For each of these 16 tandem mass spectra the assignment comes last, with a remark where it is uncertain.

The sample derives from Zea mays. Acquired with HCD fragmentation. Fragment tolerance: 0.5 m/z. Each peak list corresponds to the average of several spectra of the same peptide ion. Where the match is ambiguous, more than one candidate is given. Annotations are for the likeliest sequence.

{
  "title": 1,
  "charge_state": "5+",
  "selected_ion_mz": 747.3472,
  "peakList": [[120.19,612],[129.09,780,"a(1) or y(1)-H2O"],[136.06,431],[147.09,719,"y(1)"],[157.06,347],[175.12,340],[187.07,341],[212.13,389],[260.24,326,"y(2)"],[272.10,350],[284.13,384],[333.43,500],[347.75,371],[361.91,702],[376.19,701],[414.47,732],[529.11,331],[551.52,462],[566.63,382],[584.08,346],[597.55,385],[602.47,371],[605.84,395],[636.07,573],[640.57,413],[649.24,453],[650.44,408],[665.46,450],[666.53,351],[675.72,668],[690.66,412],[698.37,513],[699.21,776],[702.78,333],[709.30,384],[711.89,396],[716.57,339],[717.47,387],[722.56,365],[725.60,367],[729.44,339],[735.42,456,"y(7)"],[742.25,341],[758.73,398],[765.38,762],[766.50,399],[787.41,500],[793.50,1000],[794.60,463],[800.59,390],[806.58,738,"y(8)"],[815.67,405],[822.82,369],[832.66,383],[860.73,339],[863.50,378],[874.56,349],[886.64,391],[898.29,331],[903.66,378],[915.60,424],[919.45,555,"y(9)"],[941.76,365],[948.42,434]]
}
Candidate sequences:
1) RGEAPAT[Phospho]GAPPT[Phospho]PQAHHQ[Deamidated]HHHPAAPTIAVSDSSLK	weak, 45%
2) RGEAPAT[Phospho]GAPPTPQ[Deamidated]AHHQHHHPAAPTIAVSDSS[Phospho]LK	very weak, 10%
3) RGEAPAT[Phospho]GAPPTPQAHHQ[Deamidated]HHHPAAPT[Phospho]IAVSDSSLK	very weak, 5%
4) RGEAPAT[Phospho]GAPPTPQAHHQ[Deamidated]HHHPAAPTIAVSDSS[Phospho]LK	very weak, 5%
5) anything else	very weak, 35%
Localization is not certain.

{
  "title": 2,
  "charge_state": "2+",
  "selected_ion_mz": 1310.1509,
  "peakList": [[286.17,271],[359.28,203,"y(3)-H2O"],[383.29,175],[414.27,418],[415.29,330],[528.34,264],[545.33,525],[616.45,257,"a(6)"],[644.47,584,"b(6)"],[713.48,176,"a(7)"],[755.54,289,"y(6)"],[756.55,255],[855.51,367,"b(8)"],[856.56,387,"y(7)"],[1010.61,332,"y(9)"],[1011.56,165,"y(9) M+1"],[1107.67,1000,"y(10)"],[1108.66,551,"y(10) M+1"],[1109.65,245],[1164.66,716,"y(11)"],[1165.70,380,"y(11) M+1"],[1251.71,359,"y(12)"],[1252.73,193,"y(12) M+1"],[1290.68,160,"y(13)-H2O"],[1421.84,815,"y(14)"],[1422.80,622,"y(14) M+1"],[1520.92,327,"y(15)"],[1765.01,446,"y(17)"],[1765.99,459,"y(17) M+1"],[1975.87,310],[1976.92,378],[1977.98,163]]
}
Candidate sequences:
1) VN[Deamidated]GLQMPNPFVIGSGPPGTNYTVMK	moderate, 75%
2) VNGLQMPN[Deamidated]PFVIGSGPPGTNYTVMK	very weak, 10%
3) VNGLQ[Deamidated]MPNPFVIGSGPPGTNYTVMK	very weak, 5%
Localization is not certain.

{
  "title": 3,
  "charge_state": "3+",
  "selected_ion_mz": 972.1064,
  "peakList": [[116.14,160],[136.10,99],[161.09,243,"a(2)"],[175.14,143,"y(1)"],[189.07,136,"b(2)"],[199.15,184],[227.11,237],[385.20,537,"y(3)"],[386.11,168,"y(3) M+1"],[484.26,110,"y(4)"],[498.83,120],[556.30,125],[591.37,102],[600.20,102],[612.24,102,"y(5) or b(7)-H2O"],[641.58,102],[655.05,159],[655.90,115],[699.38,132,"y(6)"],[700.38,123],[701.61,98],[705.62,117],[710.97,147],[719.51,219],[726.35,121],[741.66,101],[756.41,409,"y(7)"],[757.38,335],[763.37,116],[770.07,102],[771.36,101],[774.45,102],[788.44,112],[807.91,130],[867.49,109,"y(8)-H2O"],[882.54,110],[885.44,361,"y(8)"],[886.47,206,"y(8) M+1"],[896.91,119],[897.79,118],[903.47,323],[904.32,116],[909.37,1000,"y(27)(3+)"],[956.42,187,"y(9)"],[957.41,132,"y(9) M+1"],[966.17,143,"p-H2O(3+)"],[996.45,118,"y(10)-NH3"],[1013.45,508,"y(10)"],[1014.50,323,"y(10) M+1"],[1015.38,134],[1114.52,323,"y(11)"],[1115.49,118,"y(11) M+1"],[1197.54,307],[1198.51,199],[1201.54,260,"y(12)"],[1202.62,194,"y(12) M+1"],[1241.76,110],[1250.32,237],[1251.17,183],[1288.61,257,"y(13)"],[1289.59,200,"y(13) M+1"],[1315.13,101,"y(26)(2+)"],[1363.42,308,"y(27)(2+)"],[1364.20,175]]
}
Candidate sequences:
1) STPEGGTNTSHDQGQQ[Deamidated]SSTGAEGSQVPLR	very weak, 25%
2) STPEGGTNTSHDQ[Deamidated]GQQSSTGAEGSQVPLR	very weak, 25%
3) STPEGGTNTSHDQGQ[Deamidated]QSSTGAEGSQVPLR	very weak, 25%
4) STPEGGTN[Deamidated]TSHDQGQQSSTGAEGSQVPLR	very weak, 20%
Localization is not certain.

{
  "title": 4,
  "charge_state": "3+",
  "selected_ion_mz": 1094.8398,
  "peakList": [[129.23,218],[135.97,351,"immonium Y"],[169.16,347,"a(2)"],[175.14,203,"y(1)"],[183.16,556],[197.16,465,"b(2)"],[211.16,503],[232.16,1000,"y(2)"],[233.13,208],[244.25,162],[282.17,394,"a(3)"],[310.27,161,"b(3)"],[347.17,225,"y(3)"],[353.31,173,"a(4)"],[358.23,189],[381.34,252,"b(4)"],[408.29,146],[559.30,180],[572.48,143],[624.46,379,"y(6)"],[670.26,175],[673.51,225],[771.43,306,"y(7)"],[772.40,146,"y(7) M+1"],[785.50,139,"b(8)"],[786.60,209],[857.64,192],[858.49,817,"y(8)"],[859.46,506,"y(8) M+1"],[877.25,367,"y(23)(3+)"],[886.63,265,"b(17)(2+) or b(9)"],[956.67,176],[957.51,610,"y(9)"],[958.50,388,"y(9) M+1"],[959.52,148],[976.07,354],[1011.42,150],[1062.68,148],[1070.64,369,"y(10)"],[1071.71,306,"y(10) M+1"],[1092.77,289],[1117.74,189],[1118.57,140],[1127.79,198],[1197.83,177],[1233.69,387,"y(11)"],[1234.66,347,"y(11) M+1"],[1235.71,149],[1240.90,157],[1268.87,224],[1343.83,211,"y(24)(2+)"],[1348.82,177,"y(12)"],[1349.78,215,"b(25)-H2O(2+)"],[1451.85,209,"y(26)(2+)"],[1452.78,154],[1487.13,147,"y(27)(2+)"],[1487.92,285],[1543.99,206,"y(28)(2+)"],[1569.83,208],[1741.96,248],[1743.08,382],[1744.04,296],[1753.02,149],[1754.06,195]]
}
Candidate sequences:
1) VPLASEGMTLVHSNYN[Deamidated]GYDYLVSFGGYN[Deamidated]GR	strong, 85%
2) VPLASEGMTLVHSN[Deamidated]YNGYDYLVSFGGYN[Deamidated]GR	very weak, 15%
Localization is not certain.

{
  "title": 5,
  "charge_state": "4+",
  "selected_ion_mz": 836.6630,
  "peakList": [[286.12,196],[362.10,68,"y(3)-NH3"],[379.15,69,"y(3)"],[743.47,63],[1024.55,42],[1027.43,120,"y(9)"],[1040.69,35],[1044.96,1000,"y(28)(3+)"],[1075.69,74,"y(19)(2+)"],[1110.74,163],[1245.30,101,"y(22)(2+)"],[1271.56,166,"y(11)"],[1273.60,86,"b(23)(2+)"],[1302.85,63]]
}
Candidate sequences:
1) VIIGDIMIDHSGPMLETHLLMDIGMMTMTK	weak, 60%
2) anything else	weak, 40%

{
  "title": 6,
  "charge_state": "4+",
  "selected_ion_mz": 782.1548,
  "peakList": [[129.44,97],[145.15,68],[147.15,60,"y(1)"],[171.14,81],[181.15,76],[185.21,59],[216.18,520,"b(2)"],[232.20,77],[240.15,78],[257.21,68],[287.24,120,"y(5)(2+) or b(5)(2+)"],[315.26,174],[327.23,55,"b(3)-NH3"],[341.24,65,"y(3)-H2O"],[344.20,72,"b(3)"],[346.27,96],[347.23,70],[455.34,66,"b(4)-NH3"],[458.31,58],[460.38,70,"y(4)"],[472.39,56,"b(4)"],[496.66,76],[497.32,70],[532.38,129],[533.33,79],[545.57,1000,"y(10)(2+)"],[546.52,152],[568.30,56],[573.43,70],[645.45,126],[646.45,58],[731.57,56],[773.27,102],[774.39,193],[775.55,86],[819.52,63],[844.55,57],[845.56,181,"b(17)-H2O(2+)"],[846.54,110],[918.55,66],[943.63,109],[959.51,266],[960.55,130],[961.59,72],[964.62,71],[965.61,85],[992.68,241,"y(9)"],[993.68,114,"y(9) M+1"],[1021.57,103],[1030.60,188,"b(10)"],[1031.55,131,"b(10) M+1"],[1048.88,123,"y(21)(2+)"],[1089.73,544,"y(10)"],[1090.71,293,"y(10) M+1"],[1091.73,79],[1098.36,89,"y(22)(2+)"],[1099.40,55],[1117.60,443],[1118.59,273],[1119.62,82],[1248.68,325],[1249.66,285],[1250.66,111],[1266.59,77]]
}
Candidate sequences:
1) SQQQTSSALVVADHSPANGSAPPANHLTLVK	strong, 90%

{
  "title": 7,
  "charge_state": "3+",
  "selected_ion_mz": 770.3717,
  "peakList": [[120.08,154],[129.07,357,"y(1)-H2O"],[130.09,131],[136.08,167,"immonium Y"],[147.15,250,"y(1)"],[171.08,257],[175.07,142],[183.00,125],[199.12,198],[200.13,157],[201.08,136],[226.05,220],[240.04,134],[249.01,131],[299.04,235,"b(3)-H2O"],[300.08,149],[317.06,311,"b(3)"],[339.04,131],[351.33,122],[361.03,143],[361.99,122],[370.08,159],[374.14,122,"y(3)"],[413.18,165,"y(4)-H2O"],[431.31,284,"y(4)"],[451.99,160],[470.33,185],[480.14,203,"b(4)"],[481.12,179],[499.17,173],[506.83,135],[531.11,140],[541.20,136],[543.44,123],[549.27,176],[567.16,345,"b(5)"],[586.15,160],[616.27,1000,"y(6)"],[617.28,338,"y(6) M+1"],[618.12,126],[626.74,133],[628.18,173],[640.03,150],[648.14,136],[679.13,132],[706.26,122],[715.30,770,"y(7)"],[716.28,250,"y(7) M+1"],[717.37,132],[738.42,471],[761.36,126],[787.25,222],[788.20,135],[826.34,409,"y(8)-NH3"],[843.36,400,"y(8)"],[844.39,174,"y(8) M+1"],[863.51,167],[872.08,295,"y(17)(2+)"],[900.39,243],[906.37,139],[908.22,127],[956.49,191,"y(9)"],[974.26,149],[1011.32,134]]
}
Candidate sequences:
1) STQYSPQGSESSNLQVGQGNLK	strong, 90%

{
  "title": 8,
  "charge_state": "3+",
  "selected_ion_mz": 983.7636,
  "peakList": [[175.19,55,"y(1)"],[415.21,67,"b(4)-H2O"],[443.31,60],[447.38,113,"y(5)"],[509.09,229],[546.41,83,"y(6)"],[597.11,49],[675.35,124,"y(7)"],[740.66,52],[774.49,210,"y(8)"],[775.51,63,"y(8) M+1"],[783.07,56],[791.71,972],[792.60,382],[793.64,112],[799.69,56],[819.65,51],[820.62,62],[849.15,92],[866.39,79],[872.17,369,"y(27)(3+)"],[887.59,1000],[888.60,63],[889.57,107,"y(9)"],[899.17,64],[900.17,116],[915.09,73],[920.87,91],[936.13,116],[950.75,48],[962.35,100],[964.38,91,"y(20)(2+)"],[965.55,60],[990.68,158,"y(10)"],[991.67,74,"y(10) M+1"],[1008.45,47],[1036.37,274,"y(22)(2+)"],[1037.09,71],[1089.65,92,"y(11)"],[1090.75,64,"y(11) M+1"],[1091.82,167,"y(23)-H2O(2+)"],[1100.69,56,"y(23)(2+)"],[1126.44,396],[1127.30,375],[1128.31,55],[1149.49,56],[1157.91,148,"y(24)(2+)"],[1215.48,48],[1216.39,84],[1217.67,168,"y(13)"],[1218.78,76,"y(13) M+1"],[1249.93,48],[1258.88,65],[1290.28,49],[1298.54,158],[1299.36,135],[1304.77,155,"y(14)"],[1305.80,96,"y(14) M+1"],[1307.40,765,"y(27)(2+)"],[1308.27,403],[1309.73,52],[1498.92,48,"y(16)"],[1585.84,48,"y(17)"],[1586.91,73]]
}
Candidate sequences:
1) STM[Oxidation]PSDDQGSN[Deamidated]VQSGHSGAVTDVEVGGASR	weak, 55%
2) STM[Oxidation]PSDDQGSNVQ[Deamidated]SGHSGAVTDVEVGGASR	very weak, 35%
3) STM[Oxidation]PSDDQ[Deamidated]GSNVQSGHSGAVTDVEVGGASR	very weak, 10%
Localization is not certain.

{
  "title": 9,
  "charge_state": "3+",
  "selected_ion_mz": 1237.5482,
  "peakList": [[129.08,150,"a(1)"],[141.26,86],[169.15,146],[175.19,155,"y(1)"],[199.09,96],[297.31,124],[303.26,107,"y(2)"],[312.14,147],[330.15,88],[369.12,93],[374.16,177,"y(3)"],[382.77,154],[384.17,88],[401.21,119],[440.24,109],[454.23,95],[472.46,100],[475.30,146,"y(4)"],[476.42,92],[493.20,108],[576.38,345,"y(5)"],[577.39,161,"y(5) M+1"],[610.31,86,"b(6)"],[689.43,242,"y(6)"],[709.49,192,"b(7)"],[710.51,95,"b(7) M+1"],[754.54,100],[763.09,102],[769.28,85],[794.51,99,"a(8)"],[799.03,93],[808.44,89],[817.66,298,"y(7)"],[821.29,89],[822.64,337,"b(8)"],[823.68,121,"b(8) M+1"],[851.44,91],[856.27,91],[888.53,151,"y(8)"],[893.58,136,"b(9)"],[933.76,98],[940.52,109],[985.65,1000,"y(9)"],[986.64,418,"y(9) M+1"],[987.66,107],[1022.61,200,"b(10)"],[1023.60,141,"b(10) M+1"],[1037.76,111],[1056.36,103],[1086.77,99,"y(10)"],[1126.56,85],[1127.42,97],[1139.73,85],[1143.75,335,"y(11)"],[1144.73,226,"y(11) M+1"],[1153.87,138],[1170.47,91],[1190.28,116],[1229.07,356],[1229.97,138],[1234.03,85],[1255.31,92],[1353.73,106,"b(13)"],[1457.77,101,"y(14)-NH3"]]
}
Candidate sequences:
1) RPSAPTVIAETDDTANDT[Phospho]N[Deamidated]GEDSEGTPAQLTTAQR	weak, 60%
2) RPSAPTVIAETDDT[Phospho]AN[Deamidated]DTNGEDSEGTPAQLTTAQR	very weak, 10%
3) RPSAPTVIAETDDTAN[Deamidated]DT[Phospho]NGEDSEGTPAQLTTAQR	very weak, 10%
4) RPSAPTVIAETDDTAN[Deamidated]DTNGEDS[Phospho]EGTPAQLTTAQR	very weak, 10%
Localization is not certain.

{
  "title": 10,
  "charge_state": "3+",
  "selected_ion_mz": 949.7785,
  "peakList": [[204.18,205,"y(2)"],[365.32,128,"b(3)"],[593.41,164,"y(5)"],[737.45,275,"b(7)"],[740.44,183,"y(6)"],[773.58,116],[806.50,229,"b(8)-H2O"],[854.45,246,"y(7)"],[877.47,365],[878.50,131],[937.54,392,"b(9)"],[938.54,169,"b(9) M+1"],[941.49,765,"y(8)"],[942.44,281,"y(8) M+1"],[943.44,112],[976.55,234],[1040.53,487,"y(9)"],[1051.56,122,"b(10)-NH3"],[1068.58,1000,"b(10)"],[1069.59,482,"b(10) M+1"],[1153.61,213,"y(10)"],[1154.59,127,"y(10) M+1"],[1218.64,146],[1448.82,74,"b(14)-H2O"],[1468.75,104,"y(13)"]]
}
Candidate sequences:
1) VHQTGDVSLMPDVSVELVSNM[Oxidation]MEEGK	weak, 55%
2) VHQTGDVSLMPDVSVELVSNMM[Oxidation]EEGK	very weak, 35%
Localization is not certain.

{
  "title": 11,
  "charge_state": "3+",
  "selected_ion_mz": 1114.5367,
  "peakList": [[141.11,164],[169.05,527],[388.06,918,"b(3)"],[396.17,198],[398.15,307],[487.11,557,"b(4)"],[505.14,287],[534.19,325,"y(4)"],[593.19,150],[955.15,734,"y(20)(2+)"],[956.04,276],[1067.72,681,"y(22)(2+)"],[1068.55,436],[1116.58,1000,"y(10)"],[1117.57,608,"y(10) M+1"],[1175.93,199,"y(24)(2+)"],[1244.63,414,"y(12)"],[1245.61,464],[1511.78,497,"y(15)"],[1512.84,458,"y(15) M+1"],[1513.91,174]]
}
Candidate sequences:
1) [Acetyl]-TEDVQM[Oxidation]N[Deamidated]DSEPQPAASAPAVGAPALSTLHHLK	weak, 40%
2) [Acetyl]-TEDVQ[Deamidated]M[Oxidation]NDSEPQPAASAPAVGAPALSTLHHLK	very weak, 25%
3) [Acetyl]-TEDVQM[Oxidation]NDSEPQ[Deamidated]PAASAPAVGAPALSTLHHLK	very weak, 20%
Localization is not certain.

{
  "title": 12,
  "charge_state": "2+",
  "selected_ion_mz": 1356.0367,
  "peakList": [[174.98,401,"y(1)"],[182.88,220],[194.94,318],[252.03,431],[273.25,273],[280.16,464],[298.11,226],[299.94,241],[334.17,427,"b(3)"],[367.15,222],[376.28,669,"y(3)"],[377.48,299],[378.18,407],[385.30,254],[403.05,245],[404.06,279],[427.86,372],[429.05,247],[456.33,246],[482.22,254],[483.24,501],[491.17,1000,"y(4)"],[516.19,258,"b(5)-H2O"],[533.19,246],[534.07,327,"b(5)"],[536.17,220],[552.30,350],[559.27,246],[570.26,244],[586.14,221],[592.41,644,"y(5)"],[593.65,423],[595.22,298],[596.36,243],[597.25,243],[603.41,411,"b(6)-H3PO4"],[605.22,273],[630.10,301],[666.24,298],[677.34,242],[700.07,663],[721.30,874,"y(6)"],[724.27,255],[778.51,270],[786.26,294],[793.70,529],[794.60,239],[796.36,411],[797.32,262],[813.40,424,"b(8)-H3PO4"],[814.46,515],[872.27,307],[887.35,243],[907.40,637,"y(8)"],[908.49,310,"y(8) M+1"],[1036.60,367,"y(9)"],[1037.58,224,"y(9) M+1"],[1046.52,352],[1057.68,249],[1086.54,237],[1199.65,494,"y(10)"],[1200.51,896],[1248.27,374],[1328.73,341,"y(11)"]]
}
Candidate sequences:
1) SMDAES[Phospho]PISGQISEYEDAETDNSR	weak, 50%
2) SMDAESPISGQIS[Phospho]EYEDAETDNSR	weak, 40%
3) SMDAESPIS[Phospho]GQISEYEDAETDNSR	very weak, 5%
Localization is not certain.

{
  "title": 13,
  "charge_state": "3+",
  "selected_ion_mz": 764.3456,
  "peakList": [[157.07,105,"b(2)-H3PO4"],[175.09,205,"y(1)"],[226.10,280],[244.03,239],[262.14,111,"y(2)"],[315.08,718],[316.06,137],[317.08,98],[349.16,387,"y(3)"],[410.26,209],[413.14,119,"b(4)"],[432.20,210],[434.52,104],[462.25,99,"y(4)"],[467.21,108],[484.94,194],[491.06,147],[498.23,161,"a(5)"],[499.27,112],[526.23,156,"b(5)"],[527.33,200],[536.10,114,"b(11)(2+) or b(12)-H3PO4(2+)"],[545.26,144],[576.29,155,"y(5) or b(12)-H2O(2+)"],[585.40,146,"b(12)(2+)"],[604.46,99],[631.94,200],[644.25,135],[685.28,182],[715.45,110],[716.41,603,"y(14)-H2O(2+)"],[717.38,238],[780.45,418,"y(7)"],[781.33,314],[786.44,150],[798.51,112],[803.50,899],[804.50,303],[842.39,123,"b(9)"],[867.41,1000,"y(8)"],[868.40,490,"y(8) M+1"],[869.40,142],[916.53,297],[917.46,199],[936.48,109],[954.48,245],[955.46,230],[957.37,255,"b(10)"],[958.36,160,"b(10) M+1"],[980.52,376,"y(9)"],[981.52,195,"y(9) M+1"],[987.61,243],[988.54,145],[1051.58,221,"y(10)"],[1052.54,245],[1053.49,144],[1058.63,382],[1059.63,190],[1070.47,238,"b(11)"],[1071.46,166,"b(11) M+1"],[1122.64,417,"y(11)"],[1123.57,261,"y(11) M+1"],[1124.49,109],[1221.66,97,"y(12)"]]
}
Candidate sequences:
1) SS[Phospho]SAIGGSDDLVAALSGM[Oxidation]NLSSR	weak, 50%
2) S[Phospho]SSAIGGSDDLVAALSGM[Oxidation]NLSSR	very weak, 35%
3) SSS[Phospho]AIGGSDDLVAALSGM[Oxidation]NLSSR	very weak, 10%
Localization is not certain.

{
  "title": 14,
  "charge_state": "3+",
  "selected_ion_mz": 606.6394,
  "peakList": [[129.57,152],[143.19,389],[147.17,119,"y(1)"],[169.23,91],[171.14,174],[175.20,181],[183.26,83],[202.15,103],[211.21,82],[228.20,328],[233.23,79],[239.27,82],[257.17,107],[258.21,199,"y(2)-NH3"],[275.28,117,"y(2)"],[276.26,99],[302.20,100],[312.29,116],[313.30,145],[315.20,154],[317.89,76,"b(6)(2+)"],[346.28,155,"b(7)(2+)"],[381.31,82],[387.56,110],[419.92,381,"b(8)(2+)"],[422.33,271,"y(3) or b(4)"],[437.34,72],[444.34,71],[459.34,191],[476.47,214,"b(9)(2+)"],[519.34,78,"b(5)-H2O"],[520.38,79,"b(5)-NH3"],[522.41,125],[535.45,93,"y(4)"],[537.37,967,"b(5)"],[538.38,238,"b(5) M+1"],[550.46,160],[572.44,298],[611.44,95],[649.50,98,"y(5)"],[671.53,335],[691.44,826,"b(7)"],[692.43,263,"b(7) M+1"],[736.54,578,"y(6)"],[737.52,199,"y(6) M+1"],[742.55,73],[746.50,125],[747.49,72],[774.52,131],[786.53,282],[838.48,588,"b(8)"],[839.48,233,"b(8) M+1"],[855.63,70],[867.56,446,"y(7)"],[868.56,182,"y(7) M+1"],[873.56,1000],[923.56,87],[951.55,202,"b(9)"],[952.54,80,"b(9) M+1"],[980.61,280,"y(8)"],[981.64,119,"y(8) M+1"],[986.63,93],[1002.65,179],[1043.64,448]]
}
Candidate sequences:
1) RPPADPGM[Oxidation]LMSNLFQK	very strong, 99%

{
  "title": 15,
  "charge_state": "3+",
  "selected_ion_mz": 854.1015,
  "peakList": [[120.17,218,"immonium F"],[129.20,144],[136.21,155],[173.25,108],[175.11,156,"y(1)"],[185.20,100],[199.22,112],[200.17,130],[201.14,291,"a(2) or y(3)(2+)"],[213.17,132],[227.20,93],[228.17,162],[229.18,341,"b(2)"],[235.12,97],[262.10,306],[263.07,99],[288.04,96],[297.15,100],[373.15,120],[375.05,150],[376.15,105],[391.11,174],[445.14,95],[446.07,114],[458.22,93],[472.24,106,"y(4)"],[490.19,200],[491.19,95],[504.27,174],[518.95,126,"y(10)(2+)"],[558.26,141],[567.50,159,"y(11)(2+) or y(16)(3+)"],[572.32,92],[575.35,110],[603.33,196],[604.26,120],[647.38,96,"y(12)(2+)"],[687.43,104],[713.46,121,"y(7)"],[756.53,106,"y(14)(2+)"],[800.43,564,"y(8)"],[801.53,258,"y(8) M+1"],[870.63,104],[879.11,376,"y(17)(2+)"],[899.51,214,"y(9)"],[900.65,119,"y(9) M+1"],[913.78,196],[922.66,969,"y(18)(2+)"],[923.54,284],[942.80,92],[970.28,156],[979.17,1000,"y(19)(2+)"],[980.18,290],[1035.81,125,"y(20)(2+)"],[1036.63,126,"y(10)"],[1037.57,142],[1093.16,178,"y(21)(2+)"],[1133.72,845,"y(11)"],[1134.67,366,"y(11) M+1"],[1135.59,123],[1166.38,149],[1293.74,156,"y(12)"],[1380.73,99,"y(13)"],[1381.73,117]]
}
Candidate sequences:
1) VEFN[Deamidated]IISGTSMSC[Carbamidomethyl]PHVSGLAALLR	very strong, 99%

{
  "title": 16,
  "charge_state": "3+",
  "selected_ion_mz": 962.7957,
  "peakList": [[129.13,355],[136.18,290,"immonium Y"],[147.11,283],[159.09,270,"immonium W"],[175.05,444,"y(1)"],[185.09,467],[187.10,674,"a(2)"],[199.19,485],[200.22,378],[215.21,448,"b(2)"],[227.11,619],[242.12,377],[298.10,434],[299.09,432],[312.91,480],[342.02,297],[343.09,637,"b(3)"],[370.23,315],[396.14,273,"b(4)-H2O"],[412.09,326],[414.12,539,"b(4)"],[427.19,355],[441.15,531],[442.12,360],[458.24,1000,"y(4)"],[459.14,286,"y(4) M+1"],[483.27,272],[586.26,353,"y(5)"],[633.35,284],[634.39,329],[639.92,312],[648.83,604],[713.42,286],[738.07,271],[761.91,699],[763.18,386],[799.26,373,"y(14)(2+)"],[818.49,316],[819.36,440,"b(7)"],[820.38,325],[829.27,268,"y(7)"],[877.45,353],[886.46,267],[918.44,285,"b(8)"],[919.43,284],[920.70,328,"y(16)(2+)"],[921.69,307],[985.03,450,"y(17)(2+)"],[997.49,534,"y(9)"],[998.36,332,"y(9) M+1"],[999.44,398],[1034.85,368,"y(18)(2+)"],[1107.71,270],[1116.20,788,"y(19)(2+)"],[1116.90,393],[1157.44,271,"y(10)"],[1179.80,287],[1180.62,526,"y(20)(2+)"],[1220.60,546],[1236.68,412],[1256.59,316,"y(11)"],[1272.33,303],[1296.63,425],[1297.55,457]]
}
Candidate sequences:
1) TLQALQ[Deamidated]YVQENPDEVC[Carbamidomethyl]PAGWKPGER	weak, 50%
2) TLQALQYVQEN[Deamidated]PDEVC[Carbamidomethyl]PAGWKPGER	very weak, 30%
3) TLQALQYVQ[Deamidated]ENPDEVC[Carbamidomethyl]PAGWKPGER	very weak, 20%
Localization is not certain.